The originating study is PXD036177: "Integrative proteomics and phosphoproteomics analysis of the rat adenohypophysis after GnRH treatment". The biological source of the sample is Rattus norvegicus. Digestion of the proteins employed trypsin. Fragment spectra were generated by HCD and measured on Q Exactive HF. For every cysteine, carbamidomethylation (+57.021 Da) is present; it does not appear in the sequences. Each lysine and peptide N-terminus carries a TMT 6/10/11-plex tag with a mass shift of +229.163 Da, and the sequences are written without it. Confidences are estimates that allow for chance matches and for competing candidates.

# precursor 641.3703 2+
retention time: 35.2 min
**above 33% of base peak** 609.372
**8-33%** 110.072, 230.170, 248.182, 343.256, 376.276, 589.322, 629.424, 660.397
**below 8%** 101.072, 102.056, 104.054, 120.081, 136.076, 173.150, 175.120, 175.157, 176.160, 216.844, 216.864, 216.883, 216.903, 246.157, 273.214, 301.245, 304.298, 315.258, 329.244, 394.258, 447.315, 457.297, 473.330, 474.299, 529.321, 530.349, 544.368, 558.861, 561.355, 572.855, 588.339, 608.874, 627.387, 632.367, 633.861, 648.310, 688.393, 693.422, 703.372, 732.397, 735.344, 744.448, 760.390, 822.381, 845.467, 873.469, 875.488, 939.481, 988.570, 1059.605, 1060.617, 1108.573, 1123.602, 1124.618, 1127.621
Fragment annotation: y1 +K = 376.276 | y2 +A = 447.315 | y4 +VM(+15.99) = 693.422 | y6 +MD = 939.481 | b1 +L = 343.256 | b2 +M = 474.299 | b3 +D = 589.322 | b4 +V = 688.393 | y3-CH4SO = 530.349 | y4-CH4SO = 629.424 | y5-CH4SO = 744.448 | y6-CH4SO = 875.488 | a1 = 315.258 | a4 = 660.397 | precursor-CH4SO++ = 609.372 | precursor-H2O++ = 632.367 | Imm-M = 104.054 | cleaved tag = 230.170
Assignment: LMDVM(+15.99)AK
Certainty: very strong
Runners-up: nothing close
Modifications: oxidation on M5
Monoisotopic mass: 1280.7238 Da
Matched intensity: 57%
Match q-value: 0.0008
Observed mass: 1280.726 Da